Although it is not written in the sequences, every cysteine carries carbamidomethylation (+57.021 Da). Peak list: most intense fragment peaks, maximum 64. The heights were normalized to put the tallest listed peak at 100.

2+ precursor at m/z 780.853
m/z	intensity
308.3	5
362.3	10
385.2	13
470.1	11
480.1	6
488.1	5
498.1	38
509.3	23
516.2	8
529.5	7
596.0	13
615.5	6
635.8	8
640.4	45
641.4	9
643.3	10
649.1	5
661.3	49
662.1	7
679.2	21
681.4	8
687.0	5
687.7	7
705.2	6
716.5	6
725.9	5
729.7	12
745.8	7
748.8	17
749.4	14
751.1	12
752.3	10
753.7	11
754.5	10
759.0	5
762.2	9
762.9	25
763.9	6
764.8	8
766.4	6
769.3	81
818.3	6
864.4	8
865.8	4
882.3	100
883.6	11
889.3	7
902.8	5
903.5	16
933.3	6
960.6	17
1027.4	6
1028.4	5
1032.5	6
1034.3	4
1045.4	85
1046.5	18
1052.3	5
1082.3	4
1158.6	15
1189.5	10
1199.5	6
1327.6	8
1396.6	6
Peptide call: EGTDLYLEMM[Oxidation]QSK 98%
Elemental formula: C65H105N15O25S2
Matched intensity: 64%
Cleavages seen: 9 of 12
Protein: ATP synthase subunit beta, mitochondrial (Tb427.03.1380, Q9GPE9)
Protein positions: 219-231
Species: Trypanosoma brucei
Measured neutral mass: 1559.691 Da
Order taken from the database: G2-D4, S12-K13
Fragment assignments:
  882.3 y7
  1045.4 y8
  769.3 y6
  661.3 b6-H2O
  640.4 y5
  498.1 b5-H2O
  509.3 y4
  679.2 b6
  1046.5 y8 M+1
  903.5 b8-H2O
  1158.6 y9
  385.2 b4-H2O or y6++
  362.3 y3
  641.4 y5 M+1
  1327.6 b11
  516.2 b5
  864.4 y7-H2O
  662.1 b6-H2O M+1
  716.5 y12++
  1027.4 y8-H2O
  1199.5 b10
  1396.6 b12-H2O
  488.1 a5
  1052.3 b9
  1034.3 b9-H2O

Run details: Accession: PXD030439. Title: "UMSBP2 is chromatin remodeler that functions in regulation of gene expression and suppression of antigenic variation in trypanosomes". Species sampled: Trypanosoma brucei. Recorded for this sample: material: cell lysate; treatment: affinity pull-down with TbUMSBP2 bait; extract: high-salt eluate, SDS-PAGE gel band, tryptic digest. Protease used: trypsin. Tandem mass spectra were obtained on LTQ Orbitrap by means of CID fragmentation. The fragment scans are low resolution (about ±0.5 m/z).